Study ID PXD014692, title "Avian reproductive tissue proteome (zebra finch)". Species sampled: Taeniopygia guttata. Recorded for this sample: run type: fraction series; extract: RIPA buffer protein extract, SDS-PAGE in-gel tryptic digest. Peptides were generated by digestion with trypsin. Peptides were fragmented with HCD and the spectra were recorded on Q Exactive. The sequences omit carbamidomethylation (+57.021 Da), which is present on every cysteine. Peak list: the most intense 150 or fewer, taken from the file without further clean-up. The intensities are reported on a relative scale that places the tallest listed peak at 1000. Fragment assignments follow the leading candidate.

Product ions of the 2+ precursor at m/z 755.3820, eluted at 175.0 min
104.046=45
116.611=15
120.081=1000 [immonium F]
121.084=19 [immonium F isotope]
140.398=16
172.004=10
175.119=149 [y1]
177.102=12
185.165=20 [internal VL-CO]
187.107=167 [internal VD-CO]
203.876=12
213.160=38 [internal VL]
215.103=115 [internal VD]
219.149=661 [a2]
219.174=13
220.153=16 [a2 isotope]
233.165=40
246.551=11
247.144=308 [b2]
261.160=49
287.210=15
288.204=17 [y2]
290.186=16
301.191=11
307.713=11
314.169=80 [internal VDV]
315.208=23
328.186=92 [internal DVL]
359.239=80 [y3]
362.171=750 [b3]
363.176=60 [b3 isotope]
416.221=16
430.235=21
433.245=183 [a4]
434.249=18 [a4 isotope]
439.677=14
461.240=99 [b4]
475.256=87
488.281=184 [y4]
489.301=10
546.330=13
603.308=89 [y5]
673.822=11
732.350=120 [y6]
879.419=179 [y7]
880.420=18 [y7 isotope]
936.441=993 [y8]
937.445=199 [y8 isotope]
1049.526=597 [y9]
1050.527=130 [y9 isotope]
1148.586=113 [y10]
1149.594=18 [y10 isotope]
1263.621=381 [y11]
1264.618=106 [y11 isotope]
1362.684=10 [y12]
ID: FVDVLGFEDEALR (confidence 0.99)
Mods: none
Chemical formula: C69H104N16O22
Calculated mass: 1508.7511 Da
Bond coverage: 12 of 12
Order not fixed by the main ion series: none